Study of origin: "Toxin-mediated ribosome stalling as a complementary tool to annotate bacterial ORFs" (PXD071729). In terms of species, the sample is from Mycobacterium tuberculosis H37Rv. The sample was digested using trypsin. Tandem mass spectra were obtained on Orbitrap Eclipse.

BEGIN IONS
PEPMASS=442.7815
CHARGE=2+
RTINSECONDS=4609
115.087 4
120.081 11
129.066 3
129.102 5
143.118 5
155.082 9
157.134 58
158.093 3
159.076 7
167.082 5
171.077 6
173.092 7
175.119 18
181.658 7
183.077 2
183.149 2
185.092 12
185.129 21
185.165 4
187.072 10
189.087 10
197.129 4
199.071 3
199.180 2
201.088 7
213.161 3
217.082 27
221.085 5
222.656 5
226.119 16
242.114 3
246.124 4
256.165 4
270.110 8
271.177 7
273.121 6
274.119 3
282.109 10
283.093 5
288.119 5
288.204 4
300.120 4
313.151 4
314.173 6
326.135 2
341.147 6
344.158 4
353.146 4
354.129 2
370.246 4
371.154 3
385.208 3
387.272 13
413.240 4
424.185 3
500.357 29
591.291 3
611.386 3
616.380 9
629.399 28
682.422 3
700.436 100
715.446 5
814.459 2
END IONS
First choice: ALAEIVLR (confident)
Modified residues: none
Molecular formula: C40H73N11O11
Mass error: -0.7 ppm
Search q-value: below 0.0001
Source protein: Chromosomal replication initiator protein DnaA (dnaA, P9WNW3)
Position in protein: 393-400
Protein's organism: Mycobacterium tuberculosis
Observed mass: 883.548 Da
Fragment matches: a2+ at 157.134, y1-NH3+ at 158.093, int AE-CO at 173.092, y1+ at 175.119, int AE-H2O at 183.077, b2+ at 185.129, int IV-CO at 185.165, int AE at 201.088, int IV at 213.161, b3+ at 256.165, y2-NH3+ at 271.177, y2+ at 288.204, int LAE at 314.173, y3-NH3+ at 370.246, b4+ at 385.208, y3+ at 387.272, int AEIV at 413.240, y4+ at 500.357, y5-H2O+ at 611.386, y5+ at 629.399, y6-H2O+ at 682.422, y6+ at 700.436